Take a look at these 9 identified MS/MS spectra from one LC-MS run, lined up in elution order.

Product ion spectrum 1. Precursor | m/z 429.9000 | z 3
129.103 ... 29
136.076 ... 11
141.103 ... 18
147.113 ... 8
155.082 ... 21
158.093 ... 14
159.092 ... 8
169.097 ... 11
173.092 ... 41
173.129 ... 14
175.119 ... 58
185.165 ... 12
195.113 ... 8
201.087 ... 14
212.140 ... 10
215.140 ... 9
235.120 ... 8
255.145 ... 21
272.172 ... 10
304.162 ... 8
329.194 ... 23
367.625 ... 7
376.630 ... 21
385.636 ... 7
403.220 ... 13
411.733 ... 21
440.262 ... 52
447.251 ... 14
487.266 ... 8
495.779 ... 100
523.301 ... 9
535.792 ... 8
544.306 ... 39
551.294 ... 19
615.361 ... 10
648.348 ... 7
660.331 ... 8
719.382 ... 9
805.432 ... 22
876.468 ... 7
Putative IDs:
- AEPPAPREPAPR: near certain
Modifications: none | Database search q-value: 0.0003 | Species: Homo sapiens
Fragment matches:
495.779: y9^2
175.119: y1
440.262: y4
173.092: a2
544.306: y10^2
805.432: y7-NH3
255.145: y2-NH3
411.733: y7^2
551.294: y5-H2O
141.103: internal PA-CO
447.251: y8^2
158.093: y1-NH3
201.087: b2
403.220: y7-NH3^2
169.097: internal PA
272.172: y2
719.382: b7
535.792: y10-NH3^2
487.266: y9-NH3^2
195.113: internal PP
876.468: y8-NH3
648.348: internal PPAPRE

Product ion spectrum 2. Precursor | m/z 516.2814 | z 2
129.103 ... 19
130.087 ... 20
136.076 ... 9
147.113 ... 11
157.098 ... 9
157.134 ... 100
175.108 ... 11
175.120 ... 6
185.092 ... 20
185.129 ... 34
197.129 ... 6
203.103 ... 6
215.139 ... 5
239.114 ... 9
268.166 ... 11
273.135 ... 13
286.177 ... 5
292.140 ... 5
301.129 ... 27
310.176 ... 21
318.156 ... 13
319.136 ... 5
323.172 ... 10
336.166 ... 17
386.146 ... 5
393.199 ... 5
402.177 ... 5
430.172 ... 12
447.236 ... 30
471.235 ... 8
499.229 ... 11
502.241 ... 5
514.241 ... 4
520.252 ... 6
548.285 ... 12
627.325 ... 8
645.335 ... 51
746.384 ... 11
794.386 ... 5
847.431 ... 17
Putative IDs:
- ALTTPTHYK: near certain
Modifications: none | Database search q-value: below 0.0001 | Species: Homo sapiens
Fragment matches:
157.134: a2
645.335: y5
185.129: b2
447.236: y3
301.129: internal HY
310.176: y2
130.087: y1-NH3
185.092: internal TT-H2O
129.103: y1-H2O
336.166: internal PTH
847.431: y7
273.135: internal HY-CO
318.156: internal PTH-H2O
548.285: y4
147.113: y1
268.166: b3-H2O
499.229: internal PTHY
175.108: internal TT-CO
746.384: y6
323.172: y5^2
239.114: internal TH
136.076: imm(Y)
627.325: y5-H2O
203.103: internal TT
197.129: internal LT-H2O
402.177: internal THY
286.177: b3
215.139: internal LT

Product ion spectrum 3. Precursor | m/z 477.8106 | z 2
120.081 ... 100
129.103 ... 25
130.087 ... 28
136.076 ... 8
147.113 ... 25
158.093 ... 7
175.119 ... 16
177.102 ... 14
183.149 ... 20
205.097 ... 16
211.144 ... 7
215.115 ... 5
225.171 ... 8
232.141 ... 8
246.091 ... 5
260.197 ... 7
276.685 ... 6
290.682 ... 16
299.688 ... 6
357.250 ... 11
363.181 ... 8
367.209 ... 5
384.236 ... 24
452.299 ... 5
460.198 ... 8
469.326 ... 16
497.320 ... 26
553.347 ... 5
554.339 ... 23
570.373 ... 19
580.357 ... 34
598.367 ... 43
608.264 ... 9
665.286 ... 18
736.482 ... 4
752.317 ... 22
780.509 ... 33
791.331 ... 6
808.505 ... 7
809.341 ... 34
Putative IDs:
- RINLTPLK: near certain
Modifications: none | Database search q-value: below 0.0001 | Species: Homo sapiens
Fragment matches:
598.367: b5
580.357: b5-H2O
780.509: a7
130.087: y1-NH3
497.320: b4
147.113: y1
129.103: y1-H2O
384.236: b3
570.373: a5
290.682: b5-H2O^2
469.326: a4
357.250: y3
260.197: y2
808.505: b7
299.688: b5^2
367.209: b3-NH3
Another precursor seems to contribute: FGSGMNMGR [z=2] - y1 175.119, b2 205.097, y2 232.141, y3 363.181, y5 608.264, y6 665.286, y7 752.317, y8 809.341

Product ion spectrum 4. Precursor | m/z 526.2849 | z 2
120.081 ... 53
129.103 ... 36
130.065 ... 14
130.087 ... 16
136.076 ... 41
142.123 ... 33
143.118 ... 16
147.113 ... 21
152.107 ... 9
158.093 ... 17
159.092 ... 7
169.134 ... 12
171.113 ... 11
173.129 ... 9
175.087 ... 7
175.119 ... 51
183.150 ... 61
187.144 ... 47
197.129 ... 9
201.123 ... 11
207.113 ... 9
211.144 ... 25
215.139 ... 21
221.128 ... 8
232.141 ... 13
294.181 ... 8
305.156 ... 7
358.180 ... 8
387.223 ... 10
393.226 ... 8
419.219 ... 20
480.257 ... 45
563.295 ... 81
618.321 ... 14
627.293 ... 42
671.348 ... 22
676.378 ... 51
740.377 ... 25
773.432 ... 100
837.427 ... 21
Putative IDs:
- ITPLM[Oxidation]SAFR: near certain
Modifications: oxidation on M5 | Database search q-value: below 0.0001 | Species: Homo sapiens
Fragment matches:
773.432: y7-CH4SO
563.295: y5-CH4SO
120.081: imm(F)
175.119: y1
676.378: y6-CH4SO
187.144: a2
480.257: y4
627.293: y5
740.377: y6
215.139: b2
837.427: y7
419.219: y7^2
158.093: y1-NH3
197.129: b2-H2O
393.226: y3
294.181: b3-H2O
358.180: internal PLM[Oxidation]

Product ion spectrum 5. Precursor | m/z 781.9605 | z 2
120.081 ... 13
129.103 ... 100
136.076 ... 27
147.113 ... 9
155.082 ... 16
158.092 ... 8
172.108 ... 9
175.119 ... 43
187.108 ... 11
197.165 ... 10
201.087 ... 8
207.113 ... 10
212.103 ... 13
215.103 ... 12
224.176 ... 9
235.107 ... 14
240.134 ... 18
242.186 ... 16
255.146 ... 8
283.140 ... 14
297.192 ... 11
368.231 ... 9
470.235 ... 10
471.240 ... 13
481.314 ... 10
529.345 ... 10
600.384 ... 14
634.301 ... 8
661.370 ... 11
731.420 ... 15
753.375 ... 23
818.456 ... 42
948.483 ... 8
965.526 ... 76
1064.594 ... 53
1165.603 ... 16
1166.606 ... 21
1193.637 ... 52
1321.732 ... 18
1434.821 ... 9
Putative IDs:
- KLKEVFSMAGVVVR: near certain
Modifications: none | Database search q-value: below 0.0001 | Species: Homo sapiens
Fragment matches:
965.526: y9
1064.594: y10
1193.637: y11
175.119: y1
818.456: y8
1321.732: y12
242.186: b2
731.420: y7
600.384: y6
235.107: internal FS
120.081: imm(F)
661.370: y12^2
207.113: internal FS-CO
481.314: b4-H2O
529.345: y5
224.176: b2-H2O
1434.821: y13
158.092: y1-NH3

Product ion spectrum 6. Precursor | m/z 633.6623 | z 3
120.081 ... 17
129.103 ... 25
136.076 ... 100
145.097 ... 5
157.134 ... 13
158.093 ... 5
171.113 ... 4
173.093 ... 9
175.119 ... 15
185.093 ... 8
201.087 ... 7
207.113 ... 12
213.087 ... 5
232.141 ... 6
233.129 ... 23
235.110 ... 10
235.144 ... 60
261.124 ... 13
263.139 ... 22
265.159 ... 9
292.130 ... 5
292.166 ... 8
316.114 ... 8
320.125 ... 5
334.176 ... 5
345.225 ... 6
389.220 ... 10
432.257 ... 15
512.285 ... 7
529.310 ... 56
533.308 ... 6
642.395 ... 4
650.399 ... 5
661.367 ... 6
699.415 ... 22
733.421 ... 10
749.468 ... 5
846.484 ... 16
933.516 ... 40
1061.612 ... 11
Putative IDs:
- VYAEDPYKSFGLPSIGR: near certain
Modifications: none | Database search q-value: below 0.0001 | Species: Homo sapiens
Fragment matches:
136.076: imm(Y)
235.144: a2
529.310: y5
933.516: y9
233.129: internal PY-CO
263.139: b2
699.415: y7
120.081: imm(F)
846.484: y8
432.257: y4
175.119: y1
261.124: internal PY
207.113: internal YA-CO
1061.612: y10
389.220: internal PYK
235.110: internal YA
265.159: y5^2
173.093: internal AE-CO
185.093: internal PS
316.114: internal AED
292.166: internal YK
512.285: y5-NH3
201.087: internal AE
232.141: y2
661.367: y12^2
345.225: y3
292.130: internal SFG
334.176: b3
213.087: internal DP
158.093: y1-NH3
642.395: y6
171.113: internal GL

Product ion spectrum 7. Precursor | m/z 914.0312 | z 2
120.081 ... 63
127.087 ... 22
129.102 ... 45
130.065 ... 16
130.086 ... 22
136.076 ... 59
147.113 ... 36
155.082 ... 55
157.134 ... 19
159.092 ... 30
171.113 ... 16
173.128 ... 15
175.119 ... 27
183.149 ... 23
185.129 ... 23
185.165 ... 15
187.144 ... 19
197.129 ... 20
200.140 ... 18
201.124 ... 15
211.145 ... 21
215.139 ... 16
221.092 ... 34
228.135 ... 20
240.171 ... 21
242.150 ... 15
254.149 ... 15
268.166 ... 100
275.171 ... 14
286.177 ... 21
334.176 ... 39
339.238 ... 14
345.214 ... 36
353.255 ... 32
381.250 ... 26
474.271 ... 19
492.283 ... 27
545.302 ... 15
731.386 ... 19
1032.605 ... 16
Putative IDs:
- GPLIVDTVSAESLSVLVK: very likely
Modifications: none | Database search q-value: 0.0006 | Species: Homo sapiens
Fragment matches:
268.166: b3
155.082: b2
129.102: y1-H2O
147.113: y1
353.255: a4
381.250: b4
130.086: y1-NH3
127.087: a2
240.171: a3

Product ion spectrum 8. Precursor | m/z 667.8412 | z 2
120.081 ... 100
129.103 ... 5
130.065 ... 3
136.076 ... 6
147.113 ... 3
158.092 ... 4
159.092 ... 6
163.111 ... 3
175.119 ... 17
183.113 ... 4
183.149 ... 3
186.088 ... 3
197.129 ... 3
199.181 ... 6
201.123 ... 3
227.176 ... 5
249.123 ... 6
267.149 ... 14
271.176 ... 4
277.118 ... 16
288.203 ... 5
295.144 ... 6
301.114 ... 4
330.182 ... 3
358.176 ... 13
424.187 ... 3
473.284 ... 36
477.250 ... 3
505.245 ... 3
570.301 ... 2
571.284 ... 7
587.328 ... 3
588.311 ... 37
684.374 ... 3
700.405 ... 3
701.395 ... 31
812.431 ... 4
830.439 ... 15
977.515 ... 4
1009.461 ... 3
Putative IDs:
- GAPRTSLFENDK: very likely
Modifications: none | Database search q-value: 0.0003 | Species: Homo sapiens
Fragment matches:
120.081: imm(F)
830.439: b8
358.176: y3-H2O
129.103: y1-H2O
812.431: b8-H2O
147.113: y1
570.301: b6

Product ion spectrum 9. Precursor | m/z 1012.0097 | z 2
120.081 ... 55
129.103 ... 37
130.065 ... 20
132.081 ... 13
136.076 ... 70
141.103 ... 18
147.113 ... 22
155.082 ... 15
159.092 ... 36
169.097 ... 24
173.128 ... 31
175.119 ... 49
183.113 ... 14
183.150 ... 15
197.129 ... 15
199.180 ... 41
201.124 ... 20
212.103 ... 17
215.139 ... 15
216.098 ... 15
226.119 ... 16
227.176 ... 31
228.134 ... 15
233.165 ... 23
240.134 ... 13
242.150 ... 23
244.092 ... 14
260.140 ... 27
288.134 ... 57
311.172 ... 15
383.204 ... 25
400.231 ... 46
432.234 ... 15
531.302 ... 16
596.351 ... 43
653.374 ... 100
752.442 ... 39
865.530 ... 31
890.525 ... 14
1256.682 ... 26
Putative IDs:
- TWITNSPM[Oxidation]ADLFVVWAR: very likely
Modifications: oxidation on M8 | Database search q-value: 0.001 | Species: Homo sapiens
Fragment matches:
288.134: b2
120.081: imm(F)
175.119: y1
159.092: imm(W)
260.140: a2
1256.682: y11-CH4SO
383.204: b3-H2O
531.302: y4
432.234: y3
890.525: y7

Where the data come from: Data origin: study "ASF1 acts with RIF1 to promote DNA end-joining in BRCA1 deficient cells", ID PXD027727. Sampled organism(s): Homo sapiens. The proteins underwent trypsin digestion. Spectra from Q Exactive HF, fragmentation method HCD.